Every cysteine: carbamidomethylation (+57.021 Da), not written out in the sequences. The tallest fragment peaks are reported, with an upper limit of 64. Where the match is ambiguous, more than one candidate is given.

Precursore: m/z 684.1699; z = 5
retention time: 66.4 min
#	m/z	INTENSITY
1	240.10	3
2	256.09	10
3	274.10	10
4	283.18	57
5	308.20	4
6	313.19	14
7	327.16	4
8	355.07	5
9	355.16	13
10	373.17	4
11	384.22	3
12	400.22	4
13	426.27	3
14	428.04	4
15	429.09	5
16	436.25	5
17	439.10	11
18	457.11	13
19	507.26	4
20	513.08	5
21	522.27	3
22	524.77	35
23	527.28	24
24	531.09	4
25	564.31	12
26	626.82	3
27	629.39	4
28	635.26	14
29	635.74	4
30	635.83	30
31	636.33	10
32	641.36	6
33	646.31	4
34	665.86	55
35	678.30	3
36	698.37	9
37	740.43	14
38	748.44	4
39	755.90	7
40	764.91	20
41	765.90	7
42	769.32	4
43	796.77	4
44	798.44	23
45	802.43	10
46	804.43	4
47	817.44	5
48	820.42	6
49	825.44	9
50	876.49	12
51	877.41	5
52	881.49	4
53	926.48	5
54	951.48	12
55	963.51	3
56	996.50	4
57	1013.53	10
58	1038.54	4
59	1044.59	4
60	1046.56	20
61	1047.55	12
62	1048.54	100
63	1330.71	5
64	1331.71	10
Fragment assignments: 527.28 y5, 951.48 y9, 1048.54 y10, 524.77 y10^2, 1330.71 y13, 665.86 y13^2, 764.91 y15^2, 1046.56 y20^2, 274.10 b3, 373.17 b4, 798.44 b8, 926.48 b9, 1013.53 b10, 507.26 b10^2, 755.90 y15-H2O^2, 820.42 y16-NH3^2, 256.09 b3-H2O, 355.16 b4-H2O, 996.50 b10-NH3, 283.18 int(PGK), 308.20 int(PPI), 313.19 int(KPS), 327.16 int(QPT), 384.22 int(TPGK), 400.22 int(SPSK), 436.25 int(PPIQ), 564.31 int(PPIQQ)
Likeliest peptide: GESVKPSLQSPSKPPIQQPTPGKPPAQQPGPEK 90%
PTMs: none
Calculated mass: 3415.8100 Da
Matched intensity: 65%
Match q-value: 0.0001
Observed mass: 3415.813 Da
Order not shown by the fragments: G1-S3, K5-L8, P11-K13, P14-Q18, P19-T20, P21-K23, P25-Q28, P29-K33

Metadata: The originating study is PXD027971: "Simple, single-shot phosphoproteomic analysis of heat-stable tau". Organisms in this study: Macaca mulatta and Rattus norvegicus. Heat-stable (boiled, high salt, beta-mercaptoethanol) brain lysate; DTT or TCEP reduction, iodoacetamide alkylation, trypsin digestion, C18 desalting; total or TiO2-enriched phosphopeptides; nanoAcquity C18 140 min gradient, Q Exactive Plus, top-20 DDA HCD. Sample conditions: material: dorsolateral prefrontal cortex; time: 7 years of age; age group: young; extract: heat-stable fraction, TiO2 phosphopeptide enrichment. The digesting enzyme was trypsin.